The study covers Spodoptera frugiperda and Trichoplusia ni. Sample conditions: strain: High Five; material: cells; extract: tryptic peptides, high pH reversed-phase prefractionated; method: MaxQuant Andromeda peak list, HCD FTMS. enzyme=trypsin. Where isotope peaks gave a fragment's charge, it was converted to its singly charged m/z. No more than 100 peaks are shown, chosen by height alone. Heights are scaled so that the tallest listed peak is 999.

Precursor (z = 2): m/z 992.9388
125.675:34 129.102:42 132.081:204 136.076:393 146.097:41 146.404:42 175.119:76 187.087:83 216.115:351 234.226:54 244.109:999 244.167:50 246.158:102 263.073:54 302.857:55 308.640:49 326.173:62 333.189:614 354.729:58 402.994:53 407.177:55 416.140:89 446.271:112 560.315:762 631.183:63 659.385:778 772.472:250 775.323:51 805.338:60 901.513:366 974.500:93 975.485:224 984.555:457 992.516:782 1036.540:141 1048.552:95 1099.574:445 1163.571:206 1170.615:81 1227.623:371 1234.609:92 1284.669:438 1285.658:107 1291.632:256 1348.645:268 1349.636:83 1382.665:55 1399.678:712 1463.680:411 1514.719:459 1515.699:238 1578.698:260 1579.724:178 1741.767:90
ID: GWYDN(+0.98)GGADM(+15.99)EIVNISAR
Match confidence: 0.99
Modifications: deamidation on N5 and oxidation on M10; Chemical formula: C84H125N23O31S; Mass error: -0.1 ppm; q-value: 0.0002; Neutral mass: 1983.863 Da; Order not shown by the fragments: G1-W2
Explained peaks: 136.08 is imm. Y; 175.12 is y1+; 216.12 is a2+; 244.11 is b2+; 246.16 is y2+; 333.19 is y3+; 407.18 is b3+; 446.27 is y4+; 560.32 is y5+; 659.39 is y6+; 772.47 is y7+; 901.51 is y8+; 1048.55 is y9+; 1099.57 is y10-CH4SO+; 1163.57 is y10+; 1170.62 is y11-CH4SO+; 1234.61 is y11+; 1291.63 is y12+; 1348.65 is y13+; 1349.64 is y13+ 13C; 1399.68 is y14-CH4SO+; 1463.68 is y14+; 1514.72 is y15-CH4SO+; 1578.70 is y15+; 1741.77 is y16+